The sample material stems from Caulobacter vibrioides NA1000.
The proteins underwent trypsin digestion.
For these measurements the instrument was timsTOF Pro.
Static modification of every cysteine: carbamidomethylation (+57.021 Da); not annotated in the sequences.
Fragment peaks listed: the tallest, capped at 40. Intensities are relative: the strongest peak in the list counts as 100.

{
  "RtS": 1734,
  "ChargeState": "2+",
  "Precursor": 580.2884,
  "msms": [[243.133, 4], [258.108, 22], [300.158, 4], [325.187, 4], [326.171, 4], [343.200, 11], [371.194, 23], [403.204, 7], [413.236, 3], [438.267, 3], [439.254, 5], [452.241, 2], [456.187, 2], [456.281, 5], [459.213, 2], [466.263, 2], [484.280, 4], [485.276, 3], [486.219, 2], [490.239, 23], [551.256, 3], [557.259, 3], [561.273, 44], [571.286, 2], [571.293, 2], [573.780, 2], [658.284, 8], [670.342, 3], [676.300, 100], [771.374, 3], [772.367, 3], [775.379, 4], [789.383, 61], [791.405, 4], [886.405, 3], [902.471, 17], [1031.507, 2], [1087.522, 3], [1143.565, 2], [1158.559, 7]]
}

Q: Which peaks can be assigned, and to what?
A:
- 243.13: internal-EL
- 258.11: b3
- 300.16: internal-GEL
- 343.20: a4
- 371.19: b4
- 403.20: y3
- 413.24: internal-GELL
- 456.28: a5
- 466.26: b5-H2O
- 484.28: b5
- 490.24: y4
- 561.27: y5
- 571.29: prec-H2O²⁺
- 658.28: y6-H2O
- 670.34: b7
- 676.30: y6
- 771.37: y7-H2O
- 772.37: y7-NH3
- 789.38: y7
- 902.47: y8
- 1031.51: y9

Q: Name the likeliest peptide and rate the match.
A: AGELLDASNNR (0.99)

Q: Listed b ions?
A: b3, b4, b5 and b7.

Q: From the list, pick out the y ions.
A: y3, y4, y5, y6, y7, y8 and y9.

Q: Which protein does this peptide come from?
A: Small ribosomal subunit protein uS7 (rpsG, B8H415), residues 122 to 132.

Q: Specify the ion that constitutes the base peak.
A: mz=676.300; ion=y6; description=the last 6 residues (DASNNR), charge 1+